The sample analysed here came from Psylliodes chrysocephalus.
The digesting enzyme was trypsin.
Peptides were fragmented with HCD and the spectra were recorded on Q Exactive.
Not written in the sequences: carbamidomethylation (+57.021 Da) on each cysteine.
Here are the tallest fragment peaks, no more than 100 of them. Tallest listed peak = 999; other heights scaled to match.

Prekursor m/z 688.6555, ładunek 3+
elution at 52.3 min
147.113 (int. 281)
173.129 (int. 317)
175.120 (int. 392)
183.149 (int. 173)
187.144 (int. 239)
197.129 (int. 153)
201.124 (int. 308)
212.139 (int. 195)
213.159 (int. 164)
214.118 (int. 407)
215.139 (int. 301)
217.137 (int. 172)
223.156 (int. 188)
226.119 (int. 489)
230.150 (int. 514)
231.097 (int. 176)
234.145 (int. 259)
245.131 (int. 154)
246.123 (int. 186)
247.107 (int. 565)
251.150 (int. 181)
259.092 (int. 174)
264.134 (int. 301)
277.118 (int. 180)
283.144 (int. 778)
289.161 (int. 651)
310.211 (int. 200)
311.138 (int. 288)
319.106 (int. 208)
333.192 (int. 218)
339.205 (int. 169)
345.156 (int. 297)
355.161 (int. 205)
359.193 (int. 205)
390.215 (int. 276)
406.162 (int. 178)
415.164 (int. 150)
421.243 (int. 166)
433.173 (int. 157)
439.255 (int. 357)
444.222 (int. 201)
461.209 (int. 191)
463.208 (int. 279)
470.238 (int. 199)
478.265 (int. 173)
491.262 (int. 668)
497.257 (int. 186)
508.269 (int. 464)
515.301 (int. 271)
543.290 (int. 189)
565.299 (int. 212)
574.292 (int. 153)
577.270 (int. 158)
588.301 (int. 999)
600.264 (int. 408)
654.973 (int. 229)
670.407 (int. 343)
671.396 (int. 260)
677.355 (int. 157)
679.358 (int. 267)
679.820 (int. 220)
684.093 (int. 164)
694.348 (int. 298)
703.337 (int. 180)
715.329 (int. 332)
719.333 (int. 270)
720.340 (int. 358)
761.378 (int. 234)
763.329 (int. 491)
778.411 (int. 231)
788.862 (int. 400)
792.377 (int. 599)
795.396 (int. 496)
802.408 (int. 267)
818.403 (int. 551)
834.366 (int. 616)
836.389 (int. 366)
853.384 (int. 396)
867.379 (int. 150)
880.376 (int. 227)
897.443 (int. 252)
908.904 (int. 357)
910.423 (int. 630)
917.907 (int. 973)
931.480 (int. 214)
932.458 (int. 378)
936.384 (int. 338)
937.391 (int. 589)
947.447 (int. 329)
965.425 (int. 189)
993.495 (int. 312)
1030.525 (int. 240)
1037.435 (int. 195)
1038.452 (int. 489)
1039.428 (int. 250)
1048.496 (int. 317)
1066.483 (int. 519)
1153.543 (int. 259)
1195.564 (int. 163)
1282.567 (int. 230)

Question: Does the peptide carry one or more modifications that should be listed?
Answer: No.

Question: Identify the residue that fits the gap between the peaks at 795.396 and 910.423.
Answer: Gap: 115.027 | Match: aspartate (D) | Residue mass: 115.027

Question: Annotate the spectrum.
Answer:
  175.120 y1
  508.269 y3
  694.348 y4
  795.396 y5
  910.423 y6
  1153.543 y8
  577.270 y8^2
  1282.567 y9
  715.329 y10^2
  788.862 y11^2
  853.384 y12^2
  917.907 y13^2
  654.973 y14^3
  230.150 b2
  359.193 b3
  246.123 y3-17^2
  908.904 y13-18^2
  212.139 b2-18
  406.162 int(EEF)

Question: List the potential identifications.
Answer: TKEEFFEDKDTWWFR
How sure: 99%
Other contenders: none in contention